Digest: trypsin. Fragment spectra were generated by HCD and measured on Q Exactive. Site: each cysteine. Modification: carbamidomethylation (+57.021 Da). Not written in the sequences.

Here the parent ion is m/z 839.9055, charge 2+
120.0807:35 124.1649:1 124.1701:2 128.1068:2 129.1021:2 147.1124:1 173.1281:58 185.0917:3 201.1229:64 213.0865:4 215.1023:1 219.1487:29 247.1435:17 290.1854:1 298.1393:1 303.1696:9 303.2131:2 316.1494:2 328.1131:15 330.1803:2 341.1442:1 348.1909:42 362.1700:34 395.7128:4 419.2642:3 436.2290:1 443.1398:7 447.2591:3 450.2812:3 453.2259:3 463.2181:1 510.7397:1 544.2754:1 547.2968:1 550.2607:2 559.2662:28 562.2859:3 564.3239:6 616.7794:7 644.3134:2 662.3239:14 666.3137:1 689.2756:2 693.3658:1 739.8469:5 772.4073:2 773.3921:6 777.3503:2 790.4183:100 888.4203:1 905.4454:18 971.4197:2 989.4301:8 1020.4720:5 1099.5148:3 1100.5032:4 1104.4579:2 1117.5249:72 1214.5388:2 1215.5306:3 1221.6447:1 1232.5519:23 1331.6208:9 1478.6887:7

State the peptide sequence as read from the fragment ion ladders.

Charge 2+ and m/z 839.9055 put the neutral mass of the precursor at 1677.796 Da.

Stepping through the y ions from the C-terminus, beginning from water plus a proton (19.018):
y1 147.1124: +128.0946 = K
y2 303.2131: +156.1007 = R
y3 450.2812: +147.0681 = F
y4 564.3239: +114.0427 = N
y5 693.3658: +129.0419 = E
y6 790.4183: +97.0525 = P
y7 905.4454: +115.0271 = D
y8 1020.4720: +115.0266 = D
y9 1117.5249: +97.0529 = P
y10 1232.5519: +115.0270 = D
y11 1331.6208: +99.0689 = V
y12 1478.6887: +147.0679 = F
From the last y ion to the whole peptide (MH+): 200.12 = possibly L/I + S, or T + V (order not shown)

Reading from the N-terminal end, the b series starts at a proton (1.007):
b2 201.1229: +200.1156 = possibly L/I + S, or T + V (order not shown)
b3 348.1909: +147.0680 = F
b4 447.2591: +99.0682 = V
b5 562.2859: +115.0268 = D

These steps get as far as <gap 200.1156>FVDPDDPENFRK, leaving the gaps open.

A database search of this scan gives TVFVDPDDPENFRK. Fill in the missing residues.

200.1156 = TV (calculated 200.116)
Its calculated mass is 1677.800 Da, and the precursor gives 1677.796.

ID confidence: 99%
Peak assignments: 147.1124: y1; 303.2131: y2; 450.2812: y3; 564.3239: y4; 693.3658: y5; 790.4183: y6; 905.4454: y7; 453.2259: y7++; 1020.4720: y8; 510.7397: y8++; 1117.5249: y9; 559.2662: y9++; 1232.5519: y10; 616.7794: y10++; 1331.6208: y11; 666.3137: y11++; 1478.6887: y12; 739.8469: y12++; 201.1229: b2; 348.1909: b3; 447.2591: b4; 562.2859: b5; 129.1021: y1-H2O; 547.2968: y4-NH3; 772.4073: y6-H2O; 773.3921: y6-NH3; 888.4203: y7-NH3; 1099.5148: y9-H2O; 1100.5032: y9-NH3; 550.2607: y9-H2O++; 1214.5388: y10-H2O; 1215.5306: y10-NH3; 330.1803: b3-H2O; 544.2754: b5-H2O; 173.1281: a2; 419.2642: a4; 185.0917: int DP-CO; 213.0865: int DP; 215.1023: int VD; 219.1487: int VF-CO; 247.1435: int VF; 328.1131: int DPD; 341.1442: int PEN; 362.1700: int FVD; 443.1398: int DPDD; 644.3134: int PENFR; 120.0807: immonium F